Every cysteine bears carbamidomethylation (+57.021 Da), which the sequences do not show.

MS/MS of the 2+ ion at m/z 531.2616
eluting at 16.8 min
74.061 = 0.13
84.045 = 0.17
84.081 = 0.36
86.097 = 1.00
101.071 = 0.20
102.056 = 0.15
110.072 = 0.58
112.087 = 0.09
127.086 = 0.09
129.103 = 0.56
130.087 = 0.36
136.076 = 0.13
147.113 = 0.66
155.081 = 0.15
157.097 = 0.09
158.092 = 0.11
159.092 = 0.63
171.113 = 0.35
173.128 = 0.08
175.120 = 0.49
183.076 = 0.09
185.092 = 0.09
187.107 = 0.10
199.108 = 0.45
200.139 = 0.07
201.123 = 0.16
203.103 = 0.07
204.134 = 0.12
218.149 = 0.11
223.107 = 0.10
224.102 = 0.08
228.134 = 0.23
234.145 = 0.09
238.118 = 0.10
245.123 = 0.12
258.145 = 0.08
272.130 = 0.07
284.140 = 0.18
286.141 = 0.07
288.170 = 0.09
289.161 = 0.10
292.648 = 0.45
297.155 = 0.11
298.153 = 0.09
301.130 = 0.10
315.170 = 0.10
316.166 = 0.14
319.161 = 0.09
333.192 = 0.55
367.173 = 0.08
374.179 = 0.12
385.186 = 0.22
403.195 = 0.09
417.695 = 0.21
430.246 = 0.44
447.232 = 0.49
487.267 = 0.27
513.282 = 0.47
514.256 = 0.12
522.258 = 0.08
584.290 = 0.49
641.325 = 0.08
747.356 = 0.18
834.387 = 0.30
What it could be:
- GGLSYHGNTR, 99%
Modifications: none
Monoisotopic mass: 1060.5050 Da
Precursor mass error: +3.4 ppm
Bonds covered: 5 of 9
From protein: Uncharacterized protein C44B7.5 (C44B7.5, Q18594)
Organism: Caenorhabditis elegans
Neutral mass: 1060.509 Da
Ions assigned: imm(T) 74.061, imm(L/I) 86.097, imm(H) 110.072, imm(R-NH3) 112.087, imm(Y) 136.076, y1-NH3 158.092, y1 175.120, a3 200.139, b3 228.134, int GLS 258.145, y5-NH3²⁺ 284.140, y5²⁺ 292.648, b4-H2O 297.155, b4 315.170, y6²⁺ 374.179, y7²⁺ 417.695, y4 447.232, precursor-H2O²⁺ 522.258, y5 584.290, y6 747.356, y7 834.387

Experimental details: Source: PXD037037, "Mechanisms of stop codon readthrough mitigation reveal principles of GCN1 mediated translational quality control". Species in the dataset: Caenorhabditis elegans and Homo sapiens. Proteins were cut into peptides with trypsin. Acquisition details: instrument Q Exactive HF, fragmentation HCD.